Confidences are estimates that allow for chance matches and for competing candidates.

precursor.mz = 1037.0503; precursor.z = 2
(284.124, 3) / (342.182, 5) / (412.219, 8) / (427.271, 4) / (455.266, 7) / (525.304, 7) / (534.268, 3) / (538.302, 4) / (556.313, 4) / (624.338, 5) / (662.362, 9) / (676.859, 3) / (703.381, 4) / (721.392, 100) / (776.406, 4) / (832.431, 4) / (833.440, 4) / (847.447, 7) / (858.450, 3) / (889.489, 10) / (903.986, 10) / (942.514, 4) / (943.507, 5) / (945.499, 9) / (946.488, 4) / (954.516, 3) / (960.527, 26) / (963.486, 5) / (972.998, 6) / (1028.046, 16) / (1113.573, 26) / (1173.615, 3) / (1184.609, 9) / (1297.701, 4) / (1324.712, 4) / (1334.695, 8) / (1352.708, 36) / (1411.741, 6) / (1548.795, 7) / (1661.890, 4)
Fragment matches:
| m/z | ion |
|---|---|
| 624.338 | y5 |
| 721.392 | y6 +P |
| 858.450 | y7 +H |
| 1113.573 | y10 +PGT |
| 1184.609 | y11 +A |
| 1297.701 | y12 +L |
| 1411.741 | y13 +N |
| 1548.795 | y14 +H |
| 1661.890 | y15 +L |
| 972.998 | y18²⁺ +PAD |
| 412.219 | b4 |
| 525.304 | b5 +L |
| 662.362 | b6 +H |
| 776.406 | b7 +N |
| 889.489 | b8 +L |
| 960.527 | b9 +A |
| 1352.708 | b13 |
| 676.859 | b13²⁺ |
| 847.447 | b16²⁺ +PPF |
| 903.986 | b17²⁺ +L |
| 954.516 | b18²⁺ +T |
| 703.381 | y6-H2O |
| 942.514 | b9-H2O |
| 943.507 | b9-NH3 |
| 1334.695 | b13-H2O |
| 945.499 | b18-H2O²⁺ |
| 1324.712 | a13 |
| 1028.046 | precursor-H2O²⁺ |
| 284.124 | internal-PAD |
| 342.182 | internal-PPF |
| 455.266 | internal-PPFL |
| 534.268 | internal-PADLH |
| 556.313 | internal-PPFLT |
Peptide call: KPADLHNLAPGTHPPFLTF, very strong, 99%
Formula: C98H145N25O25 | Calculated monoisotopic mass: 2072.0843 Da | Explained intensity: 93% | Backbone bonds with an ion: 13 of 18 | Source protein: Chloride intracellular channel protein 5 (CLIC5, Q9NZA1) | Location: 218-236 | Species: Homo sapiens | Neutral mass: 2072.086 Da | Order not shown by the fragments: P2-D4, P10-T12, P15-F16

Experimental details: organism=Homo sapiens. Precursors were fragmented using HCD.